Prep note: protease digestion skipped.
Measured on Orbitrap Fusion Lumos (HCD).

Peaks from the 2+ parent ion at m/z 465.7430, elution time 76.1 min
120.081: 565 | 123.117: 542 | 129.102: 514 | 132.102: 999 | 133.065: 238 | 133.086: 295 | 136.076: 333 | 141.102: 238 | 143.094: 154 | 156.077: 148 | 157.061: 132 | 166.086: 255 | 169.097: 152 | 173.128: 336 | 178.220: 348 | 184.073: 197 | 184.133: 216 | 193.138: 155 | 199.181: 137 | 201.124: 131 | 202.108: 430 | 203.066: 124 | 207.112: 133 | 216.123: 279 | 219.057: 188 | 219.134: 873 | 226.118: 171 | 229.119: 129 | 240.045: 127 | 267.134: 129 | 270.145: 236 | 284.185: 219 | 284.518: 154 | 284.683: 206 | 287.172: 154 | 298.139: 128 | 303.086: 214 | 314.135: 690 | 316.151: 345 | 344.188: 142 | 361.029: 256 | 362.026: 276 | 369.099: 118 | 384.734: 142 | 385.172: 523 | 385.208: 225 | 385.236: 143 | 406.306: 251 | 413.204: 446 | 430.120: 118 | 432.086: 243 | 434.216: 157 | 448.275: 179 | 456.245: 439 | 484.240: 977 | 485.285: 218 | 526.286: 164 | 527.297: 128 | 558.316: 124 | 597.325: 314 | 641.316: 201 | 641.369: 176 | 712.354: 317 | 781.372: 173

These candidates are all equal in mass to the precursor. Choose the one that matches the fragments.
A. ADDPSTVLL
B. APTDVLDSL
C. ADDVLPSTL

Selected: B, APTDVLDSL. Matching the b and y ions to the spectrum gives 1 for A, 8 for B and 1 for C.

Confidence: 98%
Assignments: y1 at 132.102, a2 at 141.102, b2 at 169.097, y2-H2O at 201.124, y2 at 219.134, b3 at 270.145, int PTD at 314.135, y3-H2O at 316.151, b4 at 385.172, int PTDV at 413.204, a5 at 456.245, b5 at 484.240, int PTDVL at 526.286, b6 at 597.325, int PTDVLD at 641.316, b7 at 712.354, b8-H2O at 781.372